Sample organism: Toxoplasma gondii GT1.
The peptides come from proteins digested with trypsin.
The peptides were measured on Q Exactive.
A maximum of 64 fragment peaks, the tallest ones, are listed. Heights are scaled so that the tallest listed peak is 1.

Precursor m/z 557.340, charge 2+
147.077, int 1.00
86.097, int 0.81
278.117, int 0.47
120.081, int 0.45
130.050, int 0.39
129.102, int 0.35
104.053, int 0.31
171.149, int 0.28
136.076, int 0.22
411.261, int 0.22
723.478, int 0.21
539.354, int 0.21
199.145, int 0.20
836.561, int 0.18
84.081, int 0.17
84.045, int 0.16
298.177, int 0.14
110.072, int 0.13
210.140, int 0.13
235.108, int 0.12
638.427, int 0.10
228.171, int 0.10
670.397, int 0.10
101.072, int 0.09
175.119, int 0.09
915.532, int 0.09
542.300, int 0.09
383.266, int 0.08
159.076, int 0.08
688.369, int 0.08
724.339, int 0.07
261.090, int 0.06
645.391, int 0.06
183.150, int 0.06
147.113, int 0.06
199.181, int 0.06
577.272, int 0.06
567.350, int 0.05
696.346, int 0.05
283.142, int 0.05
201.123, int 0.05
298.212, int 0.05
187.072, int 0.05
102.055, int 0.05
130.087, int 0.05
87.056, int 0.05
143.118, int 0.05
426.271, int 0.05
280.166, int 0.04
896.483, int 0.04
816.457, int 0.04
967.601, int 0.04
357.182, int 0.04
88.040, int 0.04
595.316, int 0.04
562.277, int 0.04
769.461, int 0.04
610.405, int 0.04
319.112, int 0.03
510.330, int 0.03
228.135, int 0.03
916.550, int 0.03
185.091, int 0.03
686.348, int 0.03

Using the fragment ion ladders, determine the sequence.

The precursor, m/z 557.340 with charge state 2+, has neutral mass 1112.665 Da.

Here is the y series, read from the C-terminus and starting from water plus a proton (19.018):
y1 147.077: +128.059 = Q
y2 278.117: +131.040 = M
y? 688.369: +410.252 = an unread stretch
y? 816.457: +128.088 = K
y? 915.532: +99.075 = V
From the last y ion to the whole peptide (MH+): 198.14 = a mass that would fit V + V

b series, read from the N-terminus, beginning at a proton (1.007):
b2 199.145: +198.138 = a mass that would fit V + V
b3 298.212: +99.067 = V
b? 723.478: +425.266 = an unread stretch
b? 836.561: +113.083 = L/I
b? 967.601: +131.040 = M
From the last b ion to the whole peptide (MH+, less water): 128.06 = Q

b 723.478 plus y 688.369 differs from the neutral mass plus two protons by 297.17 = an unread stretch

The steps fix [gap 198.138]VK[gap 297.17]LMQ, where a mass stands for residues that they leave open. Read L as L or I.

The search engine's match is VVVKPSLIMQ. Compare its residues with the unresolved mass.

Gap 198.138 -> VV (198.137)
Gap 297.17 -> PSL (297.169)
Whole peptide: calculated 1112.663 Da, measured 1112.665.

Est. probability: 99%
Assigned peaks:
147.077,y_1
86.097,Imm-L/I
278.117,y_2
130.050,y_1-NH3
104.053,Imm-M
171.149,a_2
411.261,internal PSLI
723.478,b_7
199.145,b_2
836.561,b_8
84.081,Imm-K-NH3
84.045,Imm-Q-NH3
298.177,internal PSL
228.171,internal VK
101.072,Imm-Q
915.532,y_8
542.300,internal PSLIM
688.369,y_6
261.090,y_2-NH3
201.123,internal SL
298.212,b_3
426.271,internal KPSL
280.166,internal PSL-H2O
816.457,y_7
967.601,b_9
185.091,internal PS